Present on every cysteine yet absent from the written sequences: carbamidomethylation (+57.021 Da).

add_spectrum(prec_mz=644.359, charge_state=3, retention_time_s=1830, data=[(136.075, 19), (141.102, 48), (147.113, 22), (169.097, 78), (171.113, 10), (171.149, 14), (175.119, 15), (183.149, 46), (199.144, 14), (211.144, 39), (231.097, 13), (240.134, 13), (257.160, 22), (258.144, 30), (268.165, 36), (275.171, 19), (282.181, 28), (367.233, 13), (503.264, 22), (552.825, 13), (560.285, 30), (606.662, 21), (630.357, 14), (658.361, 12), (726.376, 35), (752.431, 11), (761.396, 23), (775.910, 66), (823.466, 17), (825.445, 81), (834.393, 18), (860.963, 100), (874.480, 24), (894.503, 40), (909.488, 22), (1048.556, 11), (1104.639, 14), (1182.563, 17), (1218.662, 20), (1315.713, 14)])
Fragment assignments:
* 147.11 = y1
* 275.17 = y2
* 503.26 = y4
* 560.29 = y5
* 1182.56 = y10
* 726.38 = y12++
* 775.91 = y13++
* 825.45 = y14++
* 860.96 = y15++
* 909.49 = y16++
* 606.66 = y16+++
* 211.14 = b2
* 282.18 = b3
* 257.16 = y2-H2O
* 258.14 = y2-NH3
* 183.15 = a2
* 141.10 = PA-CO internal
* 169.10 = PA internal
* 171.11 = AV internal
* 171.15 = VV-CO internal
* 199.14 = VV internal
* 268.17 = PAV internal
* 367.23 = PAVV internal
* 136.08 = Imm-Y
Match: LPAVVIRPFNTYGPMQK
Certainty: firm
Molecular formula: C90H143N23O22S; Theoretical neutral mass: 1930.0499 Da; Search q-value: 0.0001; Protein match: NAD-dependent epimerase/dehydratase (Cthe_2220, A3DHJ3); Residues: 166-182; Organism: Acetivibrio thermocellus; Stretches of unproven order: I6-R7, P8-Y12, P14-M15

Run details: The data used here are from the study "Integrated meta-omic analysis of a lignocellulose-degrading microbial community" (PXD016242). Recorded for this sample: organism: SEM1b microbial consortium (Ruminiclostridium thermocellum, Coprothermobacter proteolyticus, Methanothermobacter thermautotrophicus and others); material: cells from culture; medium: spruce cellulose medium; time: 13 h. Cleaved with trypsin. Mass spectrometer Q Exactive, fragmentation HCD.